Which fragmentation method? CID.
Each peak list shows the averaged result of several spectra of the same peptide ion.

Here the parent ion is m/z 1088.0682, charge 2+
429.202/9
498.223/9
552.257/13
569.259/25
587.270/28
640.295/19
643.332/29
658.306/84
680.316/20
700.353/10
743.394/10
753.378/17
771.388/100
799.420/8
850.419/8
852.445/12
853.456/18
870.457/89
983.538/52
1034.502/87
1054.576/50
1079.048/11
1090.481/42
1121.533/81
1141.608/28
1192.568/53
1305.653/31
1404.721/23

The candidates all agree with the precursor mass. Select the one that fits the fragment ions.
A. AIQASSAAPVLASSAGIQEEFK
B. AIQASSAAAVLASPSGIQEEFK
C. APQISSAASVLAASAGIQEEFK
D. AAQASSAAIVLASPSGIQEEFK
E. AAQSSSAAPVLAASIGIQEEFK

Choice D (AAQASSAAIVLASPSGIQEEFK).

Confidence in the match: 99%
Labelled peaks:
mz,ion
552.257,y4+
680.316,y5+
850.419,y7+
1034.502,y9+
1121.533,y10+
1192.568,y11+
1305.653,y12+
1404.721,y13+
429.202,b5+
587.270,b7+
658.306,b8+
771.388,b9+
870.457,b10+
983.538,b11+
1054.576,b12+
1141.608,b13+
498.223,b6-H2O+
569.259,b7-H2O+
640.295,b8-H2O+
753.378,b9-H2O+
852.445,b10-H2O+
743.394,a9+
1079.048,p-H2O++